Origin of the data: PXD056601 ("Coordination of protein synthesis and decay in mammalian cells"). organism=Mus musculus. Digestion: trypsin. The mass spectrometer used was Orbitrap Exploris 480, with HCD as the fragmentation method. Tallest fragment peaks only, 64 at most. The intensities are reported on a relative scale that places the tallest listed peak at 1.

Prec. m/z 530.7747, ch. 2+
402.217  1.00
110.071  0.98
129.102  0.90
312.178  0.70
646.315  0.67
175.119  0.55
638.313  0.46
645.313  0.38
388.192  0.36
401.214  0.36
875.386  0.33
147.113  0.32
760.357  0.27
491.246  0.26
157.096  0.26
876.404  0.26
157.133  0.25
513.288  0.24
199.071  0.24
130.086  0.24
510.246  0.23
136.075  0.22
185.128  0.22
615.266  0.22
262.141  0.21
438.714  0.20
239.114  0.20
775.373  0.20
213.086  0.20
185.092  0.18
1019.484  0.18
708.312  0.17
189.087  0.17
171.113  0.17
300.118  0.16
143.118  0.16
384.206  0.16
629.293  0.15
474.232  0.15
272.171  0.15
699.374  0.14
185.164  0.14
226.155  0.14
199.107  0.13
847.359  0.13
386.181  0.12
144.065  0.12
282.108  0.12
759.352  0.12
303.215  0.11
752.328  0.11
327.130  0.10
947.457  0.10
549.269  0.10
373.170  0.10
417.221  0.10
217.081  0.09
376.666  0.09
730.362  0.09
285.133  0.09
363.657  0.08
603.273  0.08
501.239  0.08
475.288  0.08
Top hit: LATHFTQDK
ID confidence: near certain, 99%
Close rivals: none
PTMs: none
Cleavages seen: 7 of 8
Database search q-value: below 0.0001
Organism: Mus musculus
Observed mass: 1059.535 Da
Order taken from the database: T6-Q7
Assignments:
ion	m/z
imm H	110.071
y1-H2O	129.102
y1-NH3	130.086
y1	147.113
a2	157.133
b2	185.128
y2	262.141
y3-NH3	373.170
int THF	386.181
y6++	388.192
y7++	438.714
y8++	474.232
y4	491.246
y5	638.313
y6	775.373
y8	947.457
Probable second peptide in the scan: SPDNPMNQR, charge 2, m/z 529.74; its peaks: y1 175.119, b2 185.092, b3 300.118, y3 417.221, y5 645.313, y6 759.352